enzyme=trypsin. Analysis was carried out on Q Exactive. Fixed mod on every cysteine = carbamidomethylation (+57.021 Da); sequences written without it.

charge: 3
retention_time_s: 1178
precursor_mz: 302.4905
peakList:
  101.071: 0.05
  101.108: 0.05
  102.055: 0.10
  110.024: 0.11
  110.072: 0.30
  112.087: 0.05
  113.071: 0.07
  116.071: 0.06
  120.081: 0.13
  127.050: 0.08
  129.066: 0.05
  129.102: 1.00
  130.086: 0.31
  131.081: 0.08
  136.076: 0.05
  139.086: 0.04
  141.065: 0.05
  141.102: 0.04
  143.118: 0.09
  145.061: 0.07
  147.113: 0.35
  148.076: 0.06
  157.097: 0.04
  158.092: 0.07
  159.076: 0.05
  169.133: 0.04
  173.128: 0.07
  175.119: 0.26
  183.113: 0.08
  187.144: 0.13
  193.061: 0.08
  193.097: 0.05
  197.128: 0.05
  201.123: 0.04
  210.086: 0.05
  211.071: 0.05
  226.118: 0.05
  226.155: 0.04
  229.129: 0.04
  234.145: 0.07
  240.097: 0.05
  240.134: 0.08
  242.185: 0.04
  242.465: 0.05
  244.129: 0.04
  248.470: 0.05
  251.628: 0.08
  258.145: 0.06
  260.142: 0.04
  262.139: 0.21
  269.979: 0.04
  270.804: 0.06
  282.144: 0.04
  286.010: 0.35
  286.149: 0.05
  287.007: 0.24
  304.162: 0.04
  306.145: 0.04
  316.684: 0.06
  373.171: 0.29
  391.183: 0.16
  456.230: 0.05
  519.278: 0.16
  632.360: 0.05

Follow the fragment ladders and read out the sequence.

The precursor, m/z 302.4905 with charge state 3+, has neutral mass 904.450 Da.

y ladder as read from the C-terminus, with water plus a proton (19.018) as the base:
y1 147.113: +128.095 = K
y2 262.139: +115.026 = D
y3 391.183: +129.044 = E
y4 519.278: +128.095 = K
y5 632.360: +113.082 = L/I
From the last y ion to the intact peptide (MH+): 273.10 = a gap that could be C(+57.02) + L/I, or S + W

Putting the steps together: [273.10]LKEDK. This is not a full sequence. Each L may be isoleucine.

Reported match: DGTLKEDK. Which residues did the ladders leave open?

273.10 = DGT (calculated 273.096)
Its calculated mass is 904.450 Da, and the precursor gives 904.450.

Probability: 99%
Fragment annotation: y1 +K (147.113) | y2 +D (262.139) | y3 +E (391.183) | y4 +K (519.278) | y4 2+ (260.142) | y5 +L (632.360) | y5 2+ (316.684) | b5 2+ (258.145) | y1-H2O (129.102) | y1-NH3 (130.086) | y2-H2O (244.129) | y3-H2O (373.171) | y4-NH3 2+ (251.628) | a2 (145.061) | immonium K (101.108) | immonium E (102.055)